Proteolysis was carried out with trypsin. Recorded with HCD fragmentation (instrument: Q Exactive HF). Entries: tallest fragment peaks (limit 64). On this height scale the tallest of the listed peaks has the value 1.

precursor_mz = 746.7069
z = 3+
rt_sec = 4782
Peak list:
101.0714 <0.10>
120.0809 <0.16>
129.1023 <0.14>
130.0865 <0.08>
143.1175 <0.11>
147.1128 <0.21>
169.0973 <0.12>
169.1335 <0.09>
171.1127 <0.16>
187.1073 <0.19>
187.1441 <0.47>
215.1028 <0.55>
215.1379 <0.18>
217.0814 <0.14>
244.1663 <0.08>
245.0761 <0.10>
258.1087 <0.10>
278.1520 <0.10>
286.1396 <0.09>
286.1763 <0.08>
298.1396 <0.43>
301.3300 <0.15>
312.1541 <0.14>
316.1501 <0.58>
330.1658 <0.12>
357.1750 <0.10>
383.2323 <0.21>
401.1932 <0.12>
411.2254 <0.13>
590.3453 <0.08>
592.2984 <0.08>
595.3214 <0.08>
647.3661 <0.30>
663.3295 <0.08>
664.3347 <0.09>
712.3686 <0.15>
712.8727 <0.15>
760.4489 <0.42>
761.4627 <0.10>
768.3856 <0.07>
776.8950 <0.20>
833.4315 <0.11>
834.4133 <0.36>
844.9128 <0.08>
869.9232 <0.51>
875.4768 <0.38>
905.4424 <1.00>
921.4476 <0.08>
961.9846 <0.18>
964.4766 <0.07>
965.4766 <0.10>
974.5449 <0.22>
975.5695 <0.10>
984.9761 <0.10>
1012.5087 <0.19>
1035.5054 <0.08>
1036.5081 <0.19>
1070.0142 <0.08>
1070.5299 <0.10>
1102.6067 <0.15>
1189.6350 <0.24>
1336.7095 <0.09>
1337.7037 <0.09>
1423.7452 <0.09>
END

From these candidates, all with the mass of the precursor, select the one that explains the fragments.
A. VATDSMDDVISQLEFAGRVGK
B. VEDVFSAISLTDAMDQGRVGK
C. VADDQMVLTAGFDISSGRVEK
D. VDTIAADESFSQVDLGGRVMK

D, i.e. VDTIAADESFSQVDLGGRVMK. How many b and y ions match? 3 for A, 2 for B, 4 for C and 22 for D.

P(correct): 99%
Identified fragments:
ion	m/z
y1	147.1128
y2	278.1520
y5	590.3453
y6	647.3661
y7	760.4489
y8	875.4768
y9	974.5449
y10	1102.6067
y11	1189.6350
y11++	595.3214
y12	1336.7095
y13	1423.7452
y13++	712.3686
y14++	776.8950
y15++	834.4133
y16++	869.9232
y17++	905.4424
y18++	961.9846
y19++	1012.5087
y20++	1070.0142
b2	215.1028
b3	316.1501
y1-H2O	129.1023
y1-NH3	130.0865
y14-NH3++	768.3856
b3-H2O	298.1396
b4-H2O	411.2254
a2	187.1073
int(LG-CO)	143.1175
int(LG)	171.1127
int(TI-CO)	187.1441
int(TI)	215.1379
int(DT)	217.0814
int(DE)	245.0761
int(AAD)	258.1087
int(DLG)	286.1396
int(TIA)	286.1763
int(DTI-H2O)	312.1541
int(DTI)	330.1658
Q immonium	101.0714
F immonium	120.0809
y13++ isotope	712.8727
y12 isotope	1337.7037
Looks chimeric with: ADIGVAMGIAGSDVSK/2 at m/z 745.88, with b4 357.1750, y7 663.3295, y9 833.4315, y10 964.4766